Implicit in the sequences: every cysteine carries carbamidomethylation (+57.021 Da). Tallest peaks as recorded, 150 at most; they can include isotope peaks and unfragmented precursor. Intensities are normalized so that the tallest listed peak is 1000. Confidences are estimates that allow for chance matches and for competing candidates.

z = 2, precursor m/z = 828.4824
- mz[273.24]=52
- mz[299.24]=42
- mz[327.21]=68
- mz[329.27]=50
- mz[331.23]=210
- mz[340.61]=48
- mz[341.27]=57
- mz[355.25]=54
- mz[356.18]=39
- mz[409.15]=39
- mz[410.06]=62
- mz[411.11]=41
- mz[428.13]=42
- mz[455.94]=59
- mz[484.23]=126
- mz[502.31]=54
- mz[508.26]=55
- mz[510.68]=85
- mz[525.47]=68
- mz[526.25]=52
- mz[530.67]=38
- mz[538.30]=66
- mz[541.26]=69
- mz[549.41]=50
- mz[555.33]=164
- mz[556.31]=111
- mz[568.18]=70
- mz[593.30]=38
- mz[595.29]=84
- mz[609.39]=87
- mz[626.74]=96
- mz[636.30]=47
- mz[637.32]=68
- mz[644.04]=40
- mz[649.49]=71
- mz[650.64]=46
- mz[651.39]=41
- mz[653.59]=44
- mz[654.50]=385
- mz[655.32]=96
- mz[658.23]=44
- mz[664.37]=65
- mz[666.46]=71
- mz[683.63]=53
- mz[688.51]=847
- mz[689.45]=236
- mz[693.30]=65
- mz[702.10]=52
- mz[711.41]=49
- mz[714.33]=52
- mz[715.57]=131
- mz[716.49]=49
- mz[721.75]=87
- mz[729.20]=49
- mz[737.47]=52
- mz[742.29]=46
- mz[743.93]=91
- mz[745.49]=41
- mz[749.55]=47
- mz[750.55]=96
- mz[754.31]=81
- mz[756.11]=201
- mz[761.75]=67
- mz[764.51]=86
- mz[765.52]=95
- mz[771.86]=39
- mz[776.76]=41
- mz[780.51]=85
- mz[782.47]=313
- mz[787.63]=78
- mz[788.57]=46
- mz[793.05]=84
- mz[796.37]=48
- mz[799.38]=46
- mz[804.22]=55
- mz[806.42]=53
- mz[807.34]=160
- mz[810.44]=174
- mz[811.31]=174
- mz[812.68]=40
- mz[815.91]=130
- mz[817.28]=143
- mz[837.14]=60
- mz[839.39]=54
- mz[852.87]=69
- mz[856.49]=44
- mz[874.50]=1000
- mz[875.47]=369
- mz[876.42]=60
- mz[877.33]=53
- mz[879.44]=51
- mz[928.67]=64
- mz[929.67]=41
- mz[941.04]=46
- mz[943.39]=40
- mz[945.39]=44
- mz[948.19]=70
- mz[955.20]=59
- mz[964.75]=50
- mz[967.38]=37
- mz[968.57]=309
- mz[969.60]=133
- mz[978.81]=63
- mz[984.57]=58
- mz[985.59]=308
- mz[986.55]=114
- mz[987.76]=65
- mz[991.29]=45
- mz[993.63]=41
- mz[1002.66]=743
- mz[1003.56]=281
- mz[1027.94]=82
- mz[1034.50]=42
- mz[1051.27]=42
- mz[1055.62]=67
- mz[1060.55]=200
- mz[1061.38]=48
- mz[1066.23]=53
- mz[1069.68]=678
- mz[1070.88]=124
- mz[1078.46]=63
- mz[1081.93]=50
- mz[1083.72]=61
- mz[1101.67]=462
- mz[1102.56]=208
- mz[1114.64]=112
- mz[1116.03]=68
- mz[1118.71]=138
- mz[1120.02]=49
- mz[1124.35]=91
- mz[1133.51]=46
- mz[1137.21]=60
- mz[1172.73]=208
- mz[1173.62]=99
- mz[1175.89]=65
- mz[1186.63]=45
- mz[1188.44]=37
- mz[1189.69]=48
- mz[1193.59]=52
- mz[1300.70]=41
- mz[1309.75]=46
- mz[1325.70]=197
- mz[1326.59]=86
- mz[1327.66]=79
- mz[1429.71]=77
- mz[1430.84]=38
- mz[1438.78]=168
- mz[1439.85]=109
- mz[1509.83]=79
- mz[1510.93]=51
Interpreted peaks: y3 at 331.23, b4 at 484.23, b5-17 at 538.30, b5 at 555.33, b6-17 at 637.32, b6 at 654.50, b6 iso1 at 655.32, y6 at 688.51, y6 iso1 at 689.45, y13(2+) at 715.57, b7-18 at 764.51, b7-17 at 765.52, b7 at 782.47, b8 at 839.39, y8-18 at 856.49, y8 at 874.50, y8 iso1 at 875.47, b9 at 968.57, b9 iso1 at 969.60, y9-18 at 984.57, y9-17 at 985.59, y9-17 iso1 at 986.55, y9 at 1002.66, y9 iso1 at 1003.56, y10-18 at 1083.72, y10 at 1101.67, y10 iso1 at 1102.56, y11 at 1172.73, y11 iso1 at 1173.62, y12 at 1300.70, b12 at 1325.70, b12 iso1 at 1326.59, y13 at 1429.71, y13 iso1 at 1430.84, b13 at 1438.78, b13 iso1 at 1439.85, b14 at 1509.83, b14 iso1 at 1510.93
Call: LIEQAVQGEPFIIAK
Estimated probability: 99%
Elemental formula: C77H126N18O22; Precursor mass error: +12.6 ppm; Cleavages seen: 11 of 14

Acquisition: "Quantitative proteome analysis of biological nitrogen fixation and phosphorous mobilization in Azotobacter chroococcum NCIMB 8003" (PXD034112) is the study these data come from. The sample: organism: Azotobacter chroococcum; strain: NCIMB 8003; material: cells. Digested with trypsin. The measurements used Orbitrap Fusion as the mass spectrometer and CID for fragmentation. Expect fragment mass errors of up to 0.5 m/z.